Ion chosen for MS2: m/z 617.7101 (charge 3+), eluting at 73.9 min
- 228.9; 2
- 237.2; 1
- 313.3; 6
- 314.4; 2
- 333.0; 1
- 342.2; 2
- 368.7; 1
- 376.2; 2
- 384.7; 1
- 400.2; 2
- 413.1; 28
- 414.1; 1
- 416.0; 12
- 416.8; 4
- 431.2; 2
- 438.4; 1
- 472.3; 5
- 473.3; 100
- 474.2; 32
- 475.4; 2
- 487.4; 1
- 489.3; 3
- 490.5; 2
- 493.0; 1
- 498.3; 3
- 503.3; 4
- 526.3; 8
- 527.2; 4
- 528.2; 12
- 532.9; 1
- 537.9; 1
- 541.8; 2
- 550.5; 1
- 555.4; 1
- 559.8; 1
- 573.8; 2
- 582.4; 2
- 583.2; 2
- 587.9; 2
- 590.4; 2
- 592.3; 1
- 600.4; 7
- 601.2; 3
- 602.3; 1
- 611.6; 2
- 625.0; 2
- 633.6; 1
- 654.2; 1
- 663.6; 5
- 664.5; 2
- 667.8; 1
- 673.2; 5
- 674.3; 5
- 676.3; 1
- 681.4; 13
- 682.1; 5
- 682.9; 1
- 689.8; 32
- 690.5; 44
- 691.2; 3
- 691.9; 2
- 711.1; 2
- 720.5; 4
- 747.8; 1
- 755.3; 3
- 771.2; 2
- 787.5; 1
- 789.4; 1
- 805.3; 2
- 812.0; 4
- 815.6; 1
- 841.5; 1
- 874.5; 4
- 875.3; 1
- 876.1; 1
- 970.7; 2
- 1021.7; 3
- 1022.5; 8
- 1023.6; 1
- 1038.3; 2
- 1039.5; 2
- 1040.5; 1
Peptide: DLLALFNSFK(tmt)PK(tmt)
Match confidence: 0.99
Error: +0.7 ppm
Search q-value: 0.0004
Source protein: ESF1 homolog (ESF1, Q9H501)
Location: 364-375
Measured neutral mass: 1850.108 Da
Stretches of unproven order: D1-L2, N7-S8
Fragment ions: 473.3 is y(2), 689.8 is b(10)++, 474.2 is y(2) isotope, 413.1 is b(4), 681.4 is b(10)-NH3++ or b(10)-H2O++, 416.0 is y(3)++, 526.3 is b(5), 663.6 is y(7)++, 673.2 is b(6), 812.0 is y(10)++, 874.5 is b(8), 527.2 is b(5) isotope, 1021.7 is b(9), 489.3 is y(4)++, 376.2 is y(1), 342.2 is b(3), 414.1 is b(4) isotope

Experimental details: Taxon: Homo sapiens. The digest was prepared with trypsin. Tandem mass spectra were obtained on Orbitrap Fusion Lumos by means of CID fragmentation. The fragment scans are low resolution (about ±0.5 m/z).